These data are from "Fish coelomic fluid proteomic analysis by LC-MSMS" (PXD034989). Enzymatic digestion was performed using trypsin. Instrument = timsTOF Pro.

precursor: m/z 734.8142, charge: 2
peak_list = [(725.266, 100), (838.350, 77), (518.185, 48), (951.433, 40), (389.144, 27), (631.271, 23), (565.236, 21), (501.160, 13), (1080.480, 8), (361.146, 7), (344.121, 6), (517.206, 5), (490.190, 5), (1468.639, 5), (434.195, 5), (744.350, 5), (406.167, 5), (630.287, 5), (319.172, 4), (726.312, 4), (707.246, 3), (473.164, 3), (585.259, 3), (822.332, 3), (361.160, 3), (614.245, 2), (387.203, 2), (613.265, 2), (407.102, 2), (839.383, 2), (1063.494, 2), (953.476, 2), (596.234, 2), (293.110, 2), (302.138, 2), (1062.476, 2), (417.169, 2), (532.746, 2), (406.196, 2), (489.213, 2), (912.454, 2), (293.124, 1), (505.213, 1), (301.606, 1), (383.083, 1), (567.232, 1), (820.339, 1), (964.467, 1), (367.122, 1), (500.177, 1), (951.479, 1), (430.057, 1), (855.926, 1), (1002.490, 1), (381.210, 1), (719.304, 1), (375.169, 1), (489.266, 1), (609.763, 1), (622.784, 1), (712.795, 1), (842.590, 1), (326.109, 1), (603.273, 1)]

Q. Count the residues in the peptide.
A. 12 residues long.

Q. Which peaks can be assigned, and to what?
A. y3 +GSR = 319.172; y4 +D = 434.195; y5 +M = 565.236; y6 +C(+57.02) = 725.266; y7 +L = 838.350; y8 +L = 951.433; b4 = 518.185; b5 +L = 631.271; b6 +L = 744.350; y4-NH3 = 417.169; y7-H2O = 820.339; b4-H2O = 500.177; b4-NH3 = 501.160; b5-NH3 = 614.245; a4 = 490.190; a5 = 603.273; internal LLC(+57.02) = 387.203; internal C(+57.02)MD = 407.102

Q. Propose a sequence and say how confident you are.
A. (-17.03)-QDYQLLC(+57.02)MDGSR
Confidence: 99%
Lower-ranked matches: n/a

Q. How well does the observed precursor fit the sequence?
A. Theory gives m/z 734.8134; the error is then +1.1 ppm.

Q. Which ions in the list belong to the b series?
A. b4, b5 and b6.